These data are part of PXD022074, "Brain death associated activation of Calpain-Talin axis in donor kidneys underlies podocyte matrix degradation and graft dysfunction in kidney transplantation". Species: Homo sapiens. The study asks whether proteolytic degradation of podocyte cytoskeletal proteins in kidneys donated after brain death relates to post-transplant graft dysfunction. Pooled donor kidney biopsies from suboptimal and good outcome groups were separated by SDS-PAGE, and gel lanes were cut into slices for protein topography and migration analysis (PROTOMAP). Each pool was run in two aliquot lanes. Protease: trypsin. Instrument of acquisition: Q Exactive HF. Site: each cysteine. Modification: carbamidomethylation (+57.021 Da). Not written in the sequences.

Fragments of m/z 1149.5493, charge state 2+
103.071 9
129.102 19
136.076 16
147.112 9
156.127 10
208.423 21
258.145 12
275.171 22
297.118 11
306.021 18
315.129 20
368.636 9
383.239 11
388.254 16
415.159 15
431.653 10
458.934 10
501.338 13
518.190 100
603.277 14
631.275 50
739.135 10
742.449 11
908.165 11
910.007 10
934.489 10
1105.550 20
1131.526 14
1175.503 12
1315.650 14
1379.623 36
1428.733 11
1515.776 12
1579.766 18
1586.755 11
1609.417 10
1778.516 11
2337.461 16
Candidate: QGEYGLASICNGGGGASAM[+15.9949]LIQK
Chance of being right: 90%
Also possible: none
Mods: oxidation on M19
Monoisotopic mass: 2297.0780 Da
Precursor mass error: +2.6 ppm
Cleavages seen: 9 of 22
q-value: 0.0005
Species: Homo sapiens
Observed mass: 2297.084 Da
Peak labels:
103.071 9 ?
129.102 19 y1-H2O
136.076 16 imm(Y)
147.112 9 y1
156.127 10 ?
208.423 21 ?
258.145 12 y2-NH3
275.171 22 y2
297.118 11 b3-H2O
306.021 18 ?
315.129 20 b3
368.636 9 ?
383.239 11 ?
388.254 16 y3
415.159 15 ?
431.653 10 ?
458.934 10 ?
501.338 13 y4
518.190 100 b5-NH3
603.277 14 ?
631.275 50 b6-NH3
739.135 10 ?
742.449 11 ?
908.165 11 ?
910.007 10 ?
934.489 10 y9
1105.550 20 y12
1131.526 14 ?
1175.503 12 b11-H2O
1315.650 14 ?
1379.623 36 y14
1428.733 11 ?
1515.776 12 ?
1579.766 18 y16
1586.755 11 ?
1609.417 10 ?
1778.516 11 ?
2337.461 16 ?